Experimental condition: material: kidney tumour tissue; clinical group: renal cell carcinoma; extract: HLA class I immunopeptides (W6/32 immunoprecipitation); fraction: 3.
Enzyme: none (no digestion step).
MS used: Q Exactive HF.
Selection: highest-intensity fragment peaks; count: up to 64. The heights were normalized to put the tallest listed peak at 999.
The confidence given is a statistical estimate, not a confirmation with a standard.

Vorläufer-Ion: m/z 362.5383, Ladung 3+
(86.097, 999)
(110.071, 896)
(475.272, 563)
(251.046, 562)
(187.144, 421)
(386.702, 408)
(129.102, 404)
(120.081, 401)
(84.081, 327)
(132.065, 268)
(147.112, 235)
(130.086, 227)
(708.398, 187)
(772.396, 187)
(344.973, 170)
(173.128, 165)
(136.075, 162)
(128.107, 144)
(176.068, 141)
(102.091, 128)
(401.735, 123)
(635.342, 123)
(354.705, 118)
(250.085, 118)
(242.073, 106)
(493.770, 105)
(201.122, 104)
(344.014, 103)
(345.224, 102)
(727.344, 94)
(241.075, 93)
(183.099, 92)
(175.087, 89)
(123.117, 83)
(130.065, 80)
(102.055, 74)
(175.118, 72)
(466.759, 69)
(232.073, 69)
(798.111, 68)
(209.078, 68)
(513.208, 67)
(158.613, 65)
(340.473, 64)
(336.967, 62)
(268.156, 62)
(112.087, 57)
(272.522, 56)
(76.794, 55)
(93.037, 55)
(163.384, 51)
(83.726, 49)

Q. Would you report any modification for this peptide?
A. Yes, the peptide carries oxidation on M6.

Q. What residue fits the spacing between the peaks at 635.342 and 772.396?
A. The difference is 137.054, which corresponds to histidine (H), residue mass 137.059.

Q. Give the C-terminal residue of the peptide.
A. Lysine, written K.

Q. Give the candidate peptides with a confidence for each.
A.
1. VTLHDM(ox)ILK | 99%

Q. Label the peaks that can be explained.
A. imm K-17 at 84.081, imm L/I at 86.097, imm H at 110.071, y1-18 at 129.102, y1-17 at 130.086, y1 at 147.112, a2 at 173.128, y3^2 at 187.144, b2 at 201.122, y6-64^2 at 354.705, y6^2 at 386.702, y8^2 at 493.770, int. LHDM(ox) at 513.208, y5 at 635.342, y6-64 at 708.398, y6 at 772.396

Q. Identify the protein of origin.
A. Proteasome activator complex subunit 3 (PSME3, P61289), residues 229 to 237.

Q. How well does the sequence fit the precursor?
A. We calculate m/z 362.5390, so the error is -1.8 ppm.